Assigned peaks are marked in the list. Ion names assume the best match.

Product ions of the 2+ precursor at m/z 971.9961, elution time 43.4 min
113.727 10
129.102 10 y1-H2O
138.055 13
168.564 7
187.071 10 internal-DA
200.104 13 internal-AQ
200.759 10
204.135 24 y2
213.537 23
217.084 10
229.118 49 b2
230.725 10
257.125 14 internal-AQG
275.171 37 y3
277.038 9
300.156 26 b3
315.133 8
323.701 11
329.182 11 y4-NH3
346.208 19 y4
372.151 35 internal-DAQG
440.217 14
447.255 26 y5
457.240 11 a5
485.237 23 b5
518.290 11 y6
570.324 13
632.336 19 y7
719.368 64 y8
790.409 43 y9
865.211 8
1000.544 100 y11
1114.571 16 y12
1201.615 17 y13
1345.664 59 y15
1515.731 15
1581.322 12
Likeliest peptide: IDAQGLGSSNPIASNATAAGK
Match confidence: 0.99
Modifications: none
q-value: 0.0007
Protein: Outer membrane lipoprotein omp16 (L292_1422, S7WVN9)
Position in protein: 187-207
Organism: Acinetobacter junii
Observed mass: 1941.978 Da
Order not fixed by the main ion series: I1-D2, Q4-G5, G7-S8, P11-I12, G20-K21

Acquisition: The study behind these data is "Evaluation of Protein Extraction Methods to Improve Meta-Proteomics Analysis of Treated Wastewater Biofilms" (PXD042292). The study compares protein extraction methods for metaproteomics of reclaimed water biofilms. Six methods (B-PER, RIPA, PreOmics, SDS, AllPrep, Urea) were tested on a mixed culture of four bacteria, and the best four were then applied to non-chlorinated and chlorinated treated wastewater effluent biofilms. For digestion, trypsin was used. Mass spectrometer used: Q Exactive HF.